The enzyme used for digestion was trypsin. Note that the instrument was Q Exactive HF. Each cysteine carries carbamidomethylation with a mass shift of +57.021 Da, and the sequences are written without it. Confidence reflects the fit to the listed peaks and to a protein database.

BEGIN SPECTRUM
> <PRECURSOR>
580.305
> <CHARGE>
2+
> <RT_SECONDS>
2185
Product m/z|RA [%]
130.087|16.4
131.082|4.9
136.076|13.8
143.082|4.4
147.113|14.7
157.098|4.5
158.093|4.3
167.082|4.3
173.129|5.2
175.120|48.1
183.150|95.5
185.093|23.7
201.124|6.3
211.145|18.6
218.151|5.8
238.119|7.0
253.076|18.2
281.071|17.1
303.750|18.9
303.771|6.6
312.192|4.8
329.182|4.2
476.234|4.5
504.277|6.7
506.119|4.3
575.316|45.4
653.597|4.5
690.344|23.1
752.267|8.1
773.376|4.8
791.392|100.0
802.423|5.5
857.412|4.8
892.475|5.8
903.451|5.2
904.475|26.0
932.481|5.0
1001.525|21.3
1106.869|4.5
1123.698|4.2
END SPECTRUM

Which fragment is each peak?
y1 at 175.120; y4 at 504.277; y5 at 575.316; y6 at 690.344; y7 at 791.392; y8 at 904.475; y9 at 1001.525; y1-NH3 at 158.093; y7-H2O at 773.376; b3-H2O at 238.119; a2 at 131.082; internal SP-CO at 157.098; internal SP-H2O at 167.082; internal PI-CO at 183.150; internal SP at 185.093; internal PI at 211.145; internal PIT at 312.192

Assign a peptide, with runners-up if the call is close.
ASPITDATLDR
Match confidence: 0.99
Runners-up: none

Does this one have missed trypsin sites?
There are none.

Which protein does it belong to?
Lipocalin/cytosolic fatty-acid binding domain-containing protein (LOC100050034, A0A9L0RS75), residues 28 to 38.

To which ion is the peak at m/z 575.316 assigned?
Assignment for m/z 575.316: y5, i.e. the last 5 residues (ATLDR), charge 1+.

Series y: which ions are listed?
y1, y4, y5, y6, y7, y8 and y9.